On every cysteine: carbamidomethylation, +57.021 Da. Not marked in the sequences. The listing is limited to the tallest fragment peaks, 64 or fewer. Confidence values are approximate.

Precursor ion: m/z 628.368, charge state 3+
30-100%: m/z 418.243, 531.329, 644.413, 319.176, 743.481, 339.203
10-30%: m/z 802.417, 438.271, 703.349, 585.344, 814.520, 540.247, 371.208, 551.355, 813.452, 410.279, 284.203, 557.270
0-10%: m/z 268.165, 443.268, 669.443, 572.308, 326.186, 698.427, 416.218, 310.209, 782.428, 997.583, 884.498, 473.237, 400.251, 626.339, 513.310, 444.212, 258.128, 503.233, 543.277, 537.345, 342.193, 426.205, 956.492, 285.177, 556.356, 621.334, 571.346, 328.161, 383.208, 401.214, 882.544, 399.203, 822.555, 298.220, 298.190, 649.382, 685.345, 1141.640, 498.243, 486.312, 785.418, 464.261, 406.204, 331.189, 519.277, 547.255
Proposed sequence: MKDATGVVPGLAVILVGSR
Confidence: 99%
Modified residues: none
Molecular formula: C83H147N23O24S
Calculated monoisotopic mass: 1882.0710 Da
Share of listed intensity explained: 60%
Measured neutral mass: 1882.082 Da
Order taken from the database: M1-T5, G6-V7, P9-G10, G17-R19
Peak labels:
| m/z | ion |
|---|---|
| 268.165 | int PGL |
| 319.176 | y(3) |
| 339.203 | int PGLA |
| 401.214 | y(4)-NH3 |
| 416.218 | int KDAT |
| 418.243 | y(4) |
| 438.271 | int PGLAV |
| 531.329 | y(5) |
| 547.255 | b(5) |
| 551.355 | int PGLAVI |
| 644.413 | y(6) |
| 703.349 | b(7) |
| 743.481 | y(7) |
| 802.417 | b(8) |
| 814.520 | y(8) |
| 956.492 | b(10) |

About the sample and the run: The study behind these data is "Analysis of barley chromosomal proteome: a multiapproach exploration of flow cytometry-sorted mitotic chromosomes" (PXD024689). The material is from Hordeum vulgare. Digestion: trypsin. What were the spectra measured on? maXis.